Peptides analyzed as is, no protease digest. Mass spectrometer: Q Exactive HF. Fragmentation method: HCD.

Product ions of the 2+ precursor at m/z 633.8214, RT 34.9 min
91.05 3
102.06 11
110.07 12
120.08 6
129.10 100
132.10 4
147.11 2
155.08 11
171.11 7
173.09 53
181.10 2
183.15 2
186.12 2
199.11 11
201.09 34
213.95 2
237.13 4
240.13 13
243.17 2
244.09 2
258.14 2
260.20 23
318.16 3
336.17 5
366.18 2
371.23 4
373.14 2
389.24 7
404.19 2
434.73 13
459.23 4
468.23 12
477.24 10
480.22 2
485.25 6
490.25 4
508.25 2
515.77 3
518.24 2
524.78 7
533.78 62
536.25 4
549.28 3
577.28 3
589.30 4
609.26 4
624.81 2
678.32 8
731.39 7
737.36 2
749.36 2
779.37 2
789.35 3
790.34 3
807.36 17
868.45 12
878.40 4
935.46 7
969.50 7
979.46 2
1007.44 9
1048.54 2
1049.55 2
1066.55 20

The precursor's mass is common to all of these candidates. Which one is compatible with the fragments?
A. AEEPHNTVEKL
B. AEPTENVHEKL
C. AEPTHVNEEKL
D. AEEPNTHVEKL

Candidate C: AEPTHVNEEKL. b and y ions matched to peaks: 8 for A, 12 for B, 15 for C and 8 for D.

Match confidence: 0.99
Assignments: 533.78: y9^2+, 173.09: a2, 201.09: b2, 260.20: y2, 1066.55: y9, 434.73: y7^2+, 240.13: internal EK-18, 868.45: y7, 110.07: imm H, 102.06: imm E, 199.11: internal PT, 1007.44: b9, 678.32: internal PTHVNE, 524.78: y9-18^2+, 389.24: y3, 731.39: y6, 171.11: internal PT-28, 969.50: y8, 485.25: y8^2+, 336.17: internal PTH, 132.10: y1, 536.25: b5, 878.40: b8, 589.30: y10-18^2+, 371.23: y3-18, 237.13: internal HV, 549.28: internal PTHVN, 318.16: internal PTH-18, 243.17: y2-17, 366.18: b7-18^2+, 480.22: internal HVNE, 258.14: internal EK, 508.25: a5, 624.81: prec-18^2+, 181.10: internal PT-18, 373.14: internal NEE, 518.24: b5-18, 749.36: b7, 1048.54: y9-18, 244.09: internal NE